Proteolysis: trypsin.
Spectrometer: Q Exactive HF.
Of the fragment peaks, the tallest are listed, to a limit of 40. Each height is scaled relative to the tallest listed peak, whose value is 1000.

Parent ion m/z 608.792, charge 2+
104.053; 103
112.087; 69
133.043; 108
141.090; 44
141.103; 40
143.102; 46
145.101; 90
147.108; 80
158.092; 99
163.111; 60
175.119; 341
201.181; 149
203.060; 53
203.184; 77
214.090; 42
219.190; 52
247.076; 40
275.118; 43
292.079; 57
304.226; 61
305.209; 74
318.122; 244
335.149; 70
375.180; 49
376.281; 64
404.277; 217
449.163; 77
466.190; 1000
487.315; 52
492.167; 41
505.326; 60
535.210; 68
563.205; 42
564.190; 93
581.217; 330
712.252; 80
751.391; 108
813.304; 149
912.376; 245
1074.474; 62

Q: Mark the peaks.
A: 175.119 = y1, 335.149 = y2, 466.190 = y3, 581.217 = y4, 712.252 = y5, 813.304 = y6, 404.277 = b1, 505.326 = b2, 751.391 = b4, 158.092 = y1-NH3, 318.122 = y2-NH3, 449.163 = y3-NH3, 563.205 = y4-H2O, 564.190 = y4-NH3, 487.315 = b2-H2O, 376.281 = a1, 247.076 = internal MN[+0.9840], 292.079 = internal MC[+57.0215], 104.053 = imm(M), 112.087 = imm(R-NH3), 133.043 = imm(C(cam)), 305.209 = cleaved tag

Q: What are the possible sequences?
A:
1. [+304.2054]-VTMN[+0.9840]MC[+57.0215]R	firm

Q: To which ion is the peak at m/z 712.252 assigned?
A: The ion y5 accounts for m/z 712.252: the last 5 residues (MNMCR), charge 1+.

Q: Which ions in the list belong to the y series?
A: y1, y2, y3, y4, y5 and y6.